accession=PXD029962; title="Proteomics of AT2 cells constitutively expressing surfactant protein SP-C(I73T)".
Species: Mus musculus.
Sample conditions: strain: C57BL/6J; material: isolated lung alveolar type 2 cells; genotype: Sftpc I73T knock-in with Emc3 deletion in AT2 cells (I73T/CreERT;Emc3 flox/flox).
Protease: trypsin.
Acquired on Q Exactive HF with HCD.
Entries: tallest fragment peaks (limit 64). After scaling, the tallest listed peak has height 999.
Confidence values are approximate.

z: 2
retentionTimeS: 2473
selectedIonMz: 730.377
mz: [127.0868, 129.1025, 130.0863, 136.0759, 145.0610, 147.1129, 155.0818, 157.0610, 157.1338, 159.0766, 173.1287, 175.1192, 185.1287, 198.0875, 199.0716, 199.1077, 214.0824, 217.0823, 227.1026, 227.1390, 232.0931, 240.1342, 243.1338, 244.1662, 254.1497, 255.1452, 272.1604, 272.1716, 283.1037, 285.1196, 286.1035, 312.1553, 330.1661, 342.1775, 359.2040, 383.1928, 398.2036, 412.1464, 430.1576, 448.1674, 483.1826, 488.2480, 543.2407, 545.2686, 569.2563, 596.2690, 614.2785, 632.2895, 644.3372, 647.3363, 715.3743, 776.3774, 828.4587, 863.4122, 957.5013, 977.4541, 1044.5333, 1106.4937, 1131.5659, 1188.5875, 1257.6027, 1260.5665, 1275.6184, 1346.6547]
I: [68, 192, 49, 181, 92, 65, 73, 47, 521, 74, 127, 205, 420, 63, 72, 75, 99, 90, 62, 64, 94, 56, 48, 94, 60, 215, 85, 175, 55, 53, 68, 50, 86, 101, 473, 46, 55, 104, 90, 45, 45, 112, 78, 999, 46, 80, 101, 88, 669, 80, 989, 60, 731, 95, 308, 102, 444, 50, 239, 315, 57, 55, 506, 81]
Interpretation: LASGSSELAVGESPR, probability 0.99
Formula: C60H102N18O24 | Monoisotopic mass: 1458.7314 Da | Share of listed intensity explained: 77% | Bond coverage: 14 of 14 | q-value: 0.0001 | Observed mass: 1458.739 Da
Fragment ions: {"int. SG": 145.0610, "a2": 157.1338, "int. AS": 159.0766, "y1": 175.1192, "b2": 185.1287, "int. SE-H2O": 199.0716, "int. SGS-H2O": 214.0824, "int. SE": 217.0823, "int. SGS": 232.0931, "int. EL": 243.1338, "a3": 244.1662, "b3-H2O": 254.1497, "y2-NH3": 255.1452, "b3": 272.1604, "y2": 272.1716, "int. SEL-H2O": 312.1553, "int. SEL": 330.1661, "y3-NH3": 342.1775, "y3": 359.2040, "b5-H2O": 398.2036, "y4": 488.2480, "y5": 545.2686, "b7-H2O": 614.2785, "b7": 632.2895, "y6": 644.3372, "y7": 715.3743, "y8": 828.4587, "y9": 957.5013, "y10": 1044.5333, "y11": 1131.5659, "y13-H2O": 1257.6027, "y13": 1275.6184, "y14": 1346.6547}